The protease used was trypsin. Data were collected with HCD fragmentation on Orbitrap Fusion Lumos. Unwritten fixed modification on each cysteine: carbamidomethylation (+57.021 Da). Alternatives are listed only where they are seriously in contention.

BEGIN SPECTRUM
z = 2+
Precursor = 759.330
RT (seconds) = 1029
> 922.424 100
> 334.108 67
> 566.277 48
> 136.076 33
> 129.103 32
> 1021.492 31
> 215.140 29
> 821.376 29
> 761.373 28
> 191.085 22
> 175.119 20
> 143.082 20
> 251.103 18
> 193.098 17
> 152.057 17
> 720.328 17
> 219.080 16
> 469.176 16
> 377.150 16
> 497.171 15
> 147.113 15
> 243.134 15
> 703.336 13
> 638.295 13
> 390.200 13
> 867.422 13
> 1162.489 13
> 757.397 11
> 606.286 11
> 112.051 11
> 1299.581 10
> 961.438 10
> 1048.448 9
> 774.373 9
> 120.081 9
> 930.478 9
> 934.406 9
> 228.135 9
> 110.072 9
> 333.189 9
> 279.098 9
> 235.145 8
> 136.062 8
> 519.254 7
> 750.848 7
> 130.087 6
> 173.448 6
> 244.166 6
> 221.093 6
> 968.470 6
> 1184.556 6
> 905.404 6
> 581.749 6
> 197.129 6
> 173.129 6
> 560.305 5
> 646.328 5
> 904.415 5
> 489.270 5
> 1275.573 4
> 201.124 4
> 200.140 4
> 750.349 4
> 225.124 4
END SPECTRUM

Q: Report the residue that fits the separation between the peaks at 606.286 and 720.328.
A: They sit 114.042 apart, and that matches asparagine (N) (residue mass 114.043).

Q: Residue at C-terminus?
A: That is arginine (R).

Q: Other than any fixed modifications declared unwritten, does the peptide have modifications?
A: No, nothing to report.

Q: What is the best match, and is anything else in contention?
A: SMDYVTTNSGEASR
Probability correct: 0.99

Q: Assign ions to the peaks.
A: y1 at 175.119, y3 at 333.189, y5 at 519.254, y6 at 606.286, y7 at 720.328, y8 at 821.376, y9 at 922.424, y10 at 1021.492, y11 at 1184.556, y12 at 1299.581, b2 at 219.080, b3 at 334.108, b4 at 497.171, y9-H2O at 904.415, y9-NH3 at 905.404, a2 at 191.085, a4 at 469.176, VT-CO internal at 173.129, VT internal at 201.124, DY-CO internal at 251.103, DY internal at 279.098, Imm-Y at 136.076
Probable co-eluting peptide: EIINNCAHPMYR/2 at m/z 759.35, with b2 at 243.134, y4 at 566.277, y5 at 703.336, y6 at 774.373, y7 at 934.406, y8 at 1048.448, y9 at 1162.489, y10 at 1275.573